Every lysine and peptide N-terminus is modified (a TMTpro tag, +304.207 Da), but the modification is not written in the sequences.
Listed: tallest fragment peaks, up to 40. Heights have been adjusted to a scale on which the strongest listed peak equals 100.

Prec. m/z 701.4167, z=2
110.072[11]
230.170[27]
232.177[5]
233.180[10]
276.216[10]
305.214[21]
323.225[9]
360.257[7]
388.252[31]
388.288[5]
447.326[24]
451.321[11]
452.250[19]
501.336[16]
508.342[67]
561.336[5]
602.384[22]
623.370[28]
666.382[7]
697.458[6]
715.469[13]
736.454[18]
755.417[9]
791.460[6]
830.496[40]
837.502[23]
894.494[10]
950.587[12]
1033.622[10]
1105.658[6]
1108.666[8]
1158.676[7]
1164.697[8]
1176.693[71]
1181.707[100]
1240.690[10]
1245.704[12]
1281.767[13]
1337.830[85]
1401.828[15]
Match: M[+15.9949]ITIDGK
Probability: 0.99
Formula: C49[13C]14H110N10[15N]4O18S | Calculated monoisotopic mass: 1400.8194 Da | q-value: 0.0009 | Protein: Ras-related protein Rab-2A (RAB2A, P61019) | Residues: 47-53 | Observed mass: 1400.819 Da | Stretches of unproven order: none
Peak assignments:
- 508.342: y2
- 830.496: b5-CH4SO
- 623.370: y3
- 837.502: y5
- 602.384: b3-CH4SO
- 305.214: whole tag
- 452.250: b1
- 736.454: y4
- 501.336: b2-CH4SO
- 1401.828: p
- 715.469: b4-CH4SO
- 950.587: y6
- 451.321: y1
- 894.494: b5
- 666.382: b3

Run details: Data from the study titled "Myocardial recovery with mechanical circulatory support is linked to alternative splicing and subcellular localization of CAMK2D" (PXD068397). The sample analysed here came from Homo sapiens. Protease: trypsin. The spectra were recorded on Q Exactive HF-X. Peaks come from MaxQuant's processed lists, in which most multiply charged fragments are given as 1+.